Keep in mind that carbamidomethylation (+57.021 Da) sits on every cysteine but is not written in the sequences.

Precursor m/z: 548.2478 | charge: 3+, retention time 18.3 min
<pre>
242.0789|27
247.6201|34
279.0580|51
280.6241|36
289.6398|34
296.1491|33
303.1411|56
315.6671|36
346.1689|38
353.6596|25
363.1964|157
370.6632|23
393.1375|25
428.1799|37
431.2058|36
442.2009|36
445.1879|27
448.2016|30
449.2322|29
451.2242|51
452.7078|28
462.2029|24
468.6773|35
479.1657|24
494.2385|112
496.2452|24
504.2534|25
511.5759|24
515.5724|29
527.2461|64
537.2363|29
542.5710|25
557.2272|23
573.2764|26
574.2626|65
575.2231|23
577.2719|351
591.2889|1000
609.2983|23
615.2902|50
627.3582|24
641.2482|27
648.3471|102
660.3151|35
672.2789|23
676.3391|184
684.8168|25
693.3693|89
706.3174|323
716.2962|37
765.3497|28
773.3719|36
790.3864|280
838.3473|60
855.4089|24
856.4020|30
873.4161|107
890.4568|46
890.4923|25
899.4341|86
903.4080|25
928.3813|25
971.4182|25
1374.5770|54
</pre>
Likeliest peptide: YRQEVNM[Oxidation]DPMSTR [0.99]
Modifications: oxidation on M7 | Molecular formula: C66H107N21O24S2 | Cleavages seen: 7 of 12 | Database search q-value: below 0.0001
Assignments:
y3+ +STR	363.1964
y4+ +M	494.2385
y4++	247.6201
y5+ +P	591.2889
y5++	296.1491
y6+ +D	706.3174
y6++	353.6596
b4+	577.2719
b5+ +V	676.3391
b6+ +N	790.3864
y3-NH3+	346.1689
y5-H2O+	573.2764
y5-NH3+	574.2626
b2-NH3+	303.1411
b3-NH3+	431.2058
b4-NH3++	280.6241
b7-CH4SO+	873.4161
a5+	648.3471
prec-NH3+++	542.5710

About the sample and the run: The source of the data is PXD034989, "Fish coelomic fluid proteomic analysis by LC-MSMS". Protein cleavage by trypsin. The spectra were recorded on timsTOF Pro.